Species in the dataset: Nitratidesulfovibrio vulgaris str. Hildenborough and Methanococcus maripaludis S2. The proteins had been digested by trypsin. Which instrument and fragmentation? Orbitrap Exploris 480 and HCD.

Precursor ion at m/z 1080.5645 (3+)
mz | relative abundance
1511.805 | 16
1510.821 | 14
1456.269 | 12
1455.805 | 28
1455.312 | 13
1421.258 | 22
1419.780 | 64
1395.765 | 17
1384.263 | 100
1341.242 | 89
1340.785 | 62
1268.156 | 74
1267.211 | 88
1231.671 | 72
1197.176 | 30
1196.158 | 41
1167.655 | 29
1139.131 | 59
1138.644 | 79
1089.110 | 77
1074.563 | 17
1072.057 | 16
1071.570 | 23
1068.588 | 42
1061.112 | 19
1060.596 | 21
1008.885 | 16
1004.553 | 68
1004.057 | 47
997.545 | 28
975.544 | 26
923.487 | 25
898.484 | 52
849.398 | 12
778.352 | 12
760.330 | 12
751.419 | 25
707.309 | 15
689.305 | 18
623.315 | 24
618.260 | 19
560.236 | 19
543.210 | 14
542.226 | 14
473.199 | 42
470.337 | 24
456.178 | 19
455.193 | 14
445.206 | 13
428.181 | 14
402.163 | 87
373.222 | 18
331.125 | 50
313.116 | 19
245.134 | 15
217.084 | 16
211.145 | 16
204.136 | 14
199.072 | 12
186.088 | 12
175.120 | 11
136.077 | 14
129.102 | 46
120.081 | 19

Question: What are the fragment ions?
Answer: y26^2 = 1384.26, y24^2 = 1267.21, b4 = 402.16, y21^2 = 1138.64, y20^2 = 1089.11, y23^2 = 1231.67, y18^2 M+1 = 1004.55, y27^2 = 1419.78, y7 = 898.48, b3 = 331.13, y18^2 = 1004.06, b5 = 473.20, y9 = 1068.59, y22^2 = 1196.16, y10 = 1167.66, y28^2 M+1 = 1455.81, y8 = 997.55, y17^2 = 975.54, y6 = 751.42, y5 = 623.32, y19^2 = 1060.60, b6 = 560.24, imm. F = 120.08, b5-17 = 456.18, b3-18 = 313.12, b7-18 = 689.31, y3 = 373.22, precursor-18^3 = 1074.56, y12 = 1395.77, b2 = 217.08, b7 = 707.31, b6-18 = 542.23, y13 = 1510.82, imm. Y = 136.08, b5-18 = 455.19, b6-17 = 543.21, y28^2 = 1455.31, a5 = 445.21, b8-18 = 760.33, b8 = 778.35, b2-18 = 199.07, int NA = 186.09, y1 = 175.12

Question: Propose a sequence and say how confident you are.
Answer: DTNAASFAADVGIGPTKIDEVVAVFKSYPTR [0.99]

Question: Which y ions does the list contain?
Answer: y1, y3, y5, y6, y7, y8, y9, y10, y12, y13, y17, y18, y19, y20, y21, y22, y23, y24, y26, y27 and y28.

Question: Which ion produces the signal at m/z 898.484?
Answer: m/z: 898.484 | Ion: y7 | Description: the last 7 residues (FKSYPTR), charge 1+